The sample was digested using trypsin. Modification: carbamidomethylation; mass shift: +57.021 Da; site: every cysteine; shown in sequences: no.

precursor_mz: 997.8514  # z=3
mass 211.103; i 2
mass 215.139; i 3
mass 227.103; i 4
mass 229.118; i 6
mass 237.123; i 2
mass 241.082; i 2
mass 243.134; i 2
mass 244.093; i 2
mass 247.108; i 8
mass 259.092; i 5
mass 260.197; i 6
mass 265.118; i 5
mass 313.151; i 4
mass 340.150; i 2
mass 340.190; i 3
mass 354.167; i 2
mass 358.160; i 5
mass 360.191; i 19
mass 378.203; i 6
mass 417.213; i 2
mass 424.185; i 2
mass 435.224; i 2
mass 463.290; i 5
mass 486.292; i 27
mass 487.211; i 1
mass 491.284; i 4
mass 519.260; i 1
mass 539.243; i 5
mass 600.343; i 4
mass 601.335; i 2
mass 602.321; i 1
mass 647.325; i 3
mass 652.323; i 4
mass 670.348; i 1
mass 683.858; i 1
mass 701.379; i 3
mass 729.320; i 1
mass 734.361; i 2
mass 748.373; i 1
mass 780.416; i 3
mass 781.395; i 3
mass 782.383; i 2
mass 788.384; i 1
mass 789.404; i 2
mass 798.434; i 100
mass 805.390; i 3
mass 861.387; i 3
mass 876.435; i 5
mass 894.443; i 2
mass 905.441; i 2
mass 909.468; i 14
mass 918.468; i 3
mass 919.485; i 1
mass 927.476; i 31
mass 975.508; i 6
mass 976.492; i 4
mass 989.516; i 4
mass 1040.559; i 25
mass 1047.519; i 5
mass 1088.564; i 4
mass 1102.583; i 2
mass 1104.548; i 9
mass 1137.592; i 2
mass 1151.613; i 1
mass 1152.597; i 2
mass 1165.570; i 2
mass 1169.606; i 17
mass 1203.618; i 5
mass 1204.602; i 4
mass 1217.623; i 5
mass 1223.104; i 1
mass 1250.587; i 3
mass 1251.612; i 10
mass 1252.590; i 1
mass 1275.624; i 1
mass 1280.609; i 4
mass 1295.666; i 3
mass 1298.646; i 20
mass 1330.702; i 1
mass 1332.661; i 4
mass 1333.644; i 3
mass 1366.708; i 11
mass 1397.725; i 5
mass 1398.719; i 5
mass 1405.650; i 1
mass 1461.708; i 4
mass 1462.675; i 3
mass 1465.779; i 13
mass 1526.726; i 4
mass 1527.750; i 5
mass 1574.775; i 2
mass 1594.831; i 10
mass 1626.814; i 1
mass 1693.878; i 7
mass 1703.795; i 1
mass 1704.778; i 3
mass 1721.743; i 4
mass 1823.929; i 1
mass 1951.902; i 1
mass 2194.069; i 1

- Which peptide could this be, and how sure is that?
  YTLIGPLNHQSAAVEVEELEPTNPELK - 0.99

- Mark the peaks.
    260.197 y2
  486.292 y4
  600.343 y5
  701.379 y6
  798.434 y7
  927.476 y8
  1040.559 y9
  1169.606 y10
  1298.646 y11
  1397.725 y12
  265.118 b2
  378.203 b3
  491.284 b4
  1137.592 b10
  1295.666 b12
  1366.708 b13
  683.858 b13(2+)
  1465.779 b14
  1594.831 b15
  1693.878 b16
  976.492 b18(2+)
  2194.069 b20
  780.416 y7-H2O
  781.395 y7-NH3
  909.468 y8-H2O
  1151.613 y10-H2O
  1152.597 y10-NH3
  1165.570 y21-NH3(2+)
  247.108 b2-H2O
  360.191 b3-H2O
  789.404 b15-NH3(2+)
  1088.564 b20-H2O(2+)
  237.123 a2
  463.290 a4
  215.139 int. TL
  227.103 int. EP
  229.118 int. VE
  241.082 int. EE-H2O
  243.134 int. EL
  259.092 int. EE
  313.151 int. PTN
  340.150 int. EVE-H2O
  358.160 int. EVE
  539.243 int. PTNPE
  1398.719 y12 isotope